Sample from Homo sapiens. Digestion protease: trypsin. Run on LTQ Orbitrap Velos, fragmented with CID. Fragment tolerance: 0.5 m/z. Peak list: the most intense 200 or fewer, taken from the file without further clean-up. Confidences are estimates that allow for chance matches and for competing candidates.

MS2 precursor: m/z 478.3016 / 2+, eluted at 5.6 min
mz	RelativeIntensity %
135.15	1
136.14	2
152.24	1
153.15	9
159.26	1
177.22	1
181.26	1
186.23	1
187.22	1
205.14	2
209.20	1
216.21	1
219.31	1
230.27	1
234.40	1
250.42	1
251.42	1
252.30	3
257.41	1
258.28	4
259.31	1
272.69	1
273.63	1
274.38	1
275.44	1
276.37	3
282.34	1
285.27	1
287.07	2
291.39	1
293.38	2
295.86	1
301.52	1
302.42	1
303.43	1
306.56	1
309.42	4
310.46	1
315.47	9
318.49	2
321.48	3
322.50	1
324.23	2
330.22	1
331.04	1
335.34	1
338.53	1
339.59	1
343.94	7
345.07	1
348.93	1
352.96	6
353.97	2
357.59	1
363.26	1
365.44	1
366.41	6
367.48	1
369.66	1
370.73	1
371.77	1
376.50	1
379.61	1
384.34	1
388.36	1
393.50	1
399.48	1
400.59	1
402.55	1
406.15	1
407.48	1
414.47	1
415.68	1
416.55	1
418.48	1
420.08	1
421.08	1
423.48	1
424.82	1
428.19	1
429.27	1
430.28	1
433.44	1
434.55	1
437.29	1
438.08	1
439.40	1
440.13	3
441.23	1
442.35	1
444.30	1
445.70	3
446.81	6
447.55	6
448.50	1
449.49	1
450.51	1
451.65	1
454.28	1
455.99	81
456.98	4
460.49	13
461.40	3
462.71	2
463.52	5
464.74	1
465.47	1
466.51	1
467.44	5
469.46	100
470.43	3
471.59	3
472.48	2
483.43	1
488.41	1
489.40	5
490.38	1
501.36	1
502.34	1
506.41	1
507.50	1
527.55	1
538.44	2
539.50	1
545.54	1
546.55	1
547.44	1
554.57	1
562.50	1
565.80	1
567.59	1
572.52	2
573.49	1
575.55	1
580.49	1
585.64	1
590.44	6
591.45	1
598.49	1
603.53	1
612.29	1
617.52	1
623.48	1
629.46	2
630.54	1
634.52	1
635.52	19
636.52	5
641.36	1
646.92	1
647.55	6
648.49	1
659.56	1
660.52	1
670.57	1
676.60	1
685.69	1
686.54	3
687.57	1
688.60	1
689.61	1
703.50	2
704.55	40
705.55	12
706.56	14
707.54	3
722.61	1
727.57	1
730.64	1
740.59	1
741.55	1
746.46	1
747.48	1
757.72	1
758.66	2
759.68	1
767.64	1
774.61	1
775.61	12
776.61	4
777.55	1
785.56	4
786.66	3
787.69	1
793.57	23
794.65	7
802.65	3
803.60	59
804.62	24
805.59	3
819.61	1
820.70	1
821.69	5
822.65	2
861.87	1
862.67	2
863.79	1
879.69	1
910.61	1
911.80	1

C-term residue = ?
K, that is, lysine.

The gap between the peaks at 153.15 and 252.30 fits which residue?
Peak-to-peak difference 99.15; matches valine (V), residue mass 99.07.

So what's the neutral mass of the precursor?
A neutral mass of 954.589 Da follows from (m/z − 1.00728) × 2.

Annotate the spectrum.
y1-NH3 = 136.14, y1 = 153.15, y2 = 252.30, b4-NH3 = 460.49, parent-H2O(2+) = 469.46, b6-H2O = 686.54, b6-H2O iso1 = 687.57, b6 = 704.55, b6 iso1 = 705.55, y6 = 706.56, y6 iso1 = 707.54, a7 = 775.61, b7-H2O = 785.56, b7 = 803.60, b7 iso1 = 804.62, y7 = 821.69, y7 iso1 = 822.65

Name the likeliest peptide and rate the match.
1. K[Label:13C(6)]DINNIVK[Label:13C(6)] - good, 90%

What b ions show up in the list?
b6 and b7.